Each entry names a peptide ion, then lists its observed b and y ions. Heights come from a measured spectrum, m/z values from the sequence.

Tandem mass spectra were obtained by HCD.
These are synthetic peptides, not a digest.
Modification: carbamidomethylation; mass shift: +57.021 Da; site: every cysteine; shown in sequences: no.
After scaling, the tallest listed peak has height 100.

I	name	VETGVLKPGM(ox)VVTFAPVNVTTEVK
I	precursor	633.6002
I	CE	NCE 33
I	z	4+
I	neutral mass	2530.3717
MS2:
147.113=75 = y1
229.118=70 = b2
246.181=35 = y2
330.166=26 = b3
476.271=15 = y4
486.256=11 = b5
493.779=47 = y9^2+
564.310=12 = b11^2+
577.319=84 = y5
676.388=21 = y6
727.435=14 = b7
790.430=100 = y7
889.499=31 = y8
986.552=22 = y9

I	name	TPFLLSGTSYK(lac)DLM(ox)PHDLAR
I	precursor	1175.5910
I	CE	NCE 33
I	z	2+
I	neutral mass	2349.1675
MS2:
175.119=31 = y1
199.108=37 = b2
346.176=99 = b3
359.240=42 = y3
459.260=70 = b4
474.267=15 = y4
572.344=35 = b5
659.376=12 = b6
708.379=100 = y6
855.414=16 = y7
968.498=19 = y8
1083.525=24 = y9
1283.641=15 = y10
1382.684=16 = b12
1446.705=12 = y11
1533.737=12 = y12
1691.806=13 = y14
1778.838=31 = y15

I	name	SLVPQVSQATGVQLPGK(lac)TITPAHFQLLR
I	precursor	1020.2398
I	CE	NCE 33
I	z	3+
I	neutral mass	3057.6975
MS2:
175.119=10 = y1
201.123=48 = b2
288.203=3 = y2
300.192=7 = b3
397.245=3 = b4
401.287=2 = y3
407.240=5 = y6^2+
491.285=10 = y8^2+
525.303=9 = b5
529.346=5 = y4
541.809=7 = y9^2+
676.414=14 = y5
748.933=3 = y12^2+
777.444=3 = y13^2+
813.473=13 = y6
825.970=29 = y14^2+
882.512=7 = y15^2+
884.510=6 = y7
981.563=83 = y8
1039.578=5 = b20^2+
1082.611=45 = y9
1195.695=22 = y10
1218.174=4 = y22^2+
1296.742=37 = y11
1496.858=5 = y12
1553.880=13 = y13
1650.933=100 = y14
1764.017=8 = y15
1892.075=6 = y16